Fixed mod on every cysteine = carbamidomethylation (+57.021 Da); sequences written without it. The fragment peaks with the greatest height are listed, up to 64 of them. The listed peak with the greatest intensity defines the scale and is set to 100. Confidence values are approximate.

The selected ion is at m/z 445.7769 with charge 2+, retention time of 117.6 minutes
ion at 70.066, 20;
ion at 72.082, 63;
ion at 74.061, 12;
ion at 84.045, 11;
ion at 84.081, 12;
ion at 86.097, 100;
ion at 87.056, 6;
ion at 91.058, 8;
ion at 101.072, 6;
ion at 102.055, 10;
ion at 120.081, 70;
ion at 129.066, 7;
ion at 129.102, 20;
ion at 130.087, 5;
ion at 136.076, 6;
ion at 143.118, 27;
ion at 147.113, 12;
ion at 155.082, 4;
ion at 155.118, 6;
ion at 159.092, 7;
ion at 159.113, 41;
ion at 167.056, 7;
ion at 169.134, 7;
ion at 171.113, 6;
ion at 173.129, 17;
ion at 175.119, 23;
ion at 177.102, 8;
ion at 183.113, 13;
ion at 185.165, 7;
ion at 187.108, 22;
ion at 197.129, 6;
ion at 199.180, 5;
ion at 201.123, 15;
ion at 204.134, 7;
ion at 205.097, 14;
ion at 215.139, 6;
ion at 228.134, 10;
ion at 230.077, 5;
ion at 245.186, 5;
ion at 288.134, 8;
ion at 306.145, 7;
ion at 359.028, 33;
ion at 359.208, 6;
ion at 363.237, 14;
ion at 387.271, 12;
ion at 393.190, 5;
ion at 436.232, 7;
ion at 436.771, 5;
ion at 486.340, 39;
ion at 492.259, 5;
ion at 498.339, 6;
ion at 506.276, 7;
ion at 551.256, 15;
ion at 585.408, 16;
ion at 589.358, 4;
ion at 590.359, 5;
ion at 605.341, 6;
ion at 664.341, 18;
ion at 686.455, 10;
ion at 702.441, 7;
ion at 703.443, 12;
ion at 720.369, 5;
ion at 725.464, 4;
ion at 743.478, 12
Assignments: 175.119 -> y1, 387.271 -> y3, 486.340 -> y4, 585.408 -> y5, 686.455 -> y6, 743.478 -> y7, 205.097 -> b2, 306.145 -> b3, 725.464 -> y7-H2O, 363.237 -> y7-H2O++, 288.134 -> b3-H2O, 177.102 -> a2, 436.771 -> p-H2O++, 173.129 -> internal TV-CO, 183.113 -> internal TV-H2O, 201.123 -> internal TV, 72.082 -> imm. V, 74.061 -> imm. T, 86.097 -> imm. L/I, 120.081 -> imm. F
Suggested sequence: FGTVVIVR
ID confidence: 0.99
Formula: C42H71N11O10
Explained intensity: 51%
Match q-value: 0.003
Observed mass: 889.539 Da
Peptide ends: one end was not made by the enzyme
Stretches of unproven order: I6-V7

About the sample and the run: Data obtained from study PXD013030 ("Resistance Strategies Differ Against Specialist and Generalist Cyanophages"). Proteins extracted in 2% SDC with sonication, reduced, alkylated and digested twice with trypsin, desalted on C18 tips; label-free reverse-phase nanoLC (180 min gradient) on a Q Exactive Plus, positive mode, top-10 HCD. Recorded for this sample: organism: Synechococcus; treatment: cyanophage infection. Digestion: trypsin. MS2 fragmentation method: HCD.